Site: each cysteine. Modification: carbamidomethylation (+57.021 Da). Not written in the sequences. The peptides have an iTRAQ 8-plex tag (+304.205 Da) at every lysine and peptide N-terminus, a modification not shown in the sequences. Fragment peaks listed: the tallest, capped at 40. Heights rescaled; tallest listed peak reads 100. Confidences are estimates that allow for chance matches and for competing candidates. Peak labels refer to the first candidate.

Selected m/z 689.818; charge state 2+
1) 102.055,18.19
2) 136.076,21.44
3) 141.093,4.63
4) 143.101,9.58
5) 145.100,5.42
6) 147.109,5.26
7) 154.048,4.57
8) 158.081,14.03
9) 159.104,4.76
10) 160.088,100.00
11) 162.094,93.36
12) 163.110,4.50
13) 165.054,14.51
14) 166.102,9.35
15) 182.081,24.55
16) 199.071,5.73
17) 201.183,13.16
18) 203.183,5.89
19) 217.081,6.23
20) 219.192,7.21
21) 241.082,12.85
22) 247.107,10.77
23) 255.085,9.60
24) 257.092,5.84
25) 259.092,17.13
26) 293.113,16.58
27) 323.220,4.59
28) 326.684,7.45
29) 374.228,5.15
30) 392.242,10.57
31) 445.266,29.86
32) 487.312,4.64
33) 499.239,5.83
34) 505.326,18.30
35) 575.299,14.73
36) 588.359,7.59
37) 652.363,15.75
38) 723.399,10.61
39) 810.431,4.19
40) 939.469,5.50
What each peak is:
182.081 y1+
392.242 b1+
505.326 b2+
652.363 b3+
723.399 b4+
810.431 b5+
939.469 b6+
293.113 y2-H2O+
487.312 b2-H2O+
102.055 imm E
136.076 imm Y
First choice: SLM(ox)ASEEEY
Probability: 0.99
Modified residues: oxidation on M3 | Calculated monoisotopic mass: 1377.6277 Da | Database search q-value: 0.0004 | Specificity: one end was not made by the enzyme | Order not shown by the fragments: none

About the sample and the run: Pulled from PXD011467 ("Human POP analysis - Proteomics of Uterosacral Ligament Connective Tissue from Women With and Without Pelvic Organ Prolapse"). Sample: Homo sapiens. Recorded for this sample: material: uterosacral ligament connective tissue. The protease here was trypsin. MS/MS acquired on Q Exactive.